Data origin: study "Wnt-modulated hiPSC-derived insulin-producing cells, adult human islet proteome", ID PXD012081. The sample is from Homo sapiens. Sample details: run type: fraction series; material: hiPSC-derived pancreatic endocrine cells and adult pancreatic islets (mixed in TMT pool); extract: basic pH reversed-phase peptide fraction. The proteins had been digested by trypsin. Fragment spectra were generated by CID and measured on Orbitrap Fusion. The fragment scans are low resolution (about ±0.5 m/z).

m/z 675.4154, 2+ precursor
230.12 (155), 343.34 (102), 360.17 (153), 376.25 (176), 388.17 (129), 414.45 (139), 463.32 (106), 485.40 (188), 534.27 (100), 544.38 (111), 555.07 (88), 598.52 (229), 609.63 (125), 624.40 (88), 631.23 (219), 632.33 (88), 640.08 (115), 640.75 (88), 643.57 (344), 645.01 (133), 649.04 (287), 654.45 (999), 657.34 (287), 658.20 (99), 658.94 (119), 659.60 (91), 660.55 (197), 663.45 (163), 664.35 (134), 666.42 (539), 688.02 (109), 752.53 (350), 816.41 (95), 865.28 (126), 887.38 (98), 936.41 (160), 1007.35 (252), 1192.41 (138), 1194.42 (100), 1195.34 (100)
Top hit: [TMT6plex]-IAAISMASK[TMT6plex]
How sure: 99%
Lower-ranked matches: n/a
Modifications: a TMT 6/10/11-plex tag on the N-terminus and a TMT 6/10/11-plex tag on K9 | Precursor mass error: +0.6 ppm | Share of listed intensity explained: 36% | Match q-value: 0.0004 | Protein match: Transcriptional repressor NF-X1 (NFX1, Q12986) | Residues: 911-919 | Residues the ladder does not order: S5-M6
Peak identities:
230.12 155 ?
343.34 102 b1
360.17 153 ?
376.25 176 y1
388.17 129 ?
414.45 139 b2
463.32 106 y2
485.40 188 b3
534.27 100 y3
544.38 111 ?
555.07 88 ?
598.52 229 b4
609.63 125 ?
624.40 88 ?
631.23 219 ?
632.33 88 ?
640.08 115 ?
640.75 88 ?
643.57 344 ?
645.01 133 ?
649.04 287 ?
654.45 999 ?
657.34 287 ?
658.20 99 ?
658.94 119 ?
659.60 91 ?
660.55 197 ?
663.45 163 ?
664.35 134 ?
666.42 539 p-H2O^2
688.02 109 ?
752.53 350 y5
816.41 95 b6
865.28 126 y6
887.38 98 b7
936.41 160 y7
1007.35 252 y8
1192.41 138 ?
1194.42 100 ?
1195.34 100 ?